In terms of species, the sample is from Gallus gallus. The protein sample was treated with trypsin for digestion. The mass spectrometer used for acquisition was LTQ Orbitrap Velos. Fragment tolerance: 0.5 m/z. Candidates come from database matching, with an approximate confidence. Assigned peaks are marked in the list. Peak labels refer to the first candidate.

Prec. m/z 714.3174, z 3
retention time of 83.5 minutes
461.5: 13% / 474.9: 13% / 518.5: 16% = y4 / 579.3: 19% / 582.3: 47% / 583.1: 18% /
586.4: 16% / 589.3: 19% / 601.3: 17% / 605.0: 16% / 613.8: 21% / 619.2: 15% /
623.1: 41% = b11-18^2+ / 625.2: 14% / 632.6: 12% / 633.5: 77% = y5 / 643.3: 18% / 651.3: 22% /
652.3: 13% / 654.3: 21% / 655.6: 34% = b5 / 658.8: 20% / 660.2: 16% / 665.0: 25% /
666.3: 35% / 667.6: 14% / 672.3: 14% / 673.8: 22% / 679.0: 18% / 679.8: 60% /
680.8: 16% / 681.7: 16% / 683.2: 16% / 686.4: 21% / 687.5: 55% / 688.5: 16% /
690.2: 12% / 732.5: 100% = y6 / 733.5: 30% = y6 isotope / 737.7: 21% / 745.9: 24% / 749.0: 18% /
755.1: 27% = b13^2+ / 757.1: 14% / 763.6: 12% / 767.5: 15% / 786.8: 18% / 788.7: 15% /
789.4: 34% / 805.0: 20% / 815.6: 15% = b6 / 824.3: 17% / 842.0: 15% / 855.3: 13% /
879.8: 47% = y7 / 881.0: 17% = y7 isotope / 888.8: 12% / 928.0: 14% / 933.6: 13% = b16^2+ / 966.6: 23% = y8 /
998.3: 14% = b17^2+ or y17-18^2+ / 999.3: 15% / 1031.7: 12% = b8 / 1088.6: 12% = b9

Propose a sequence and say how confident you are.
KYSFEC(cam)TDGSSFVDEIEK
Estimated probability: 0.99
Next best: none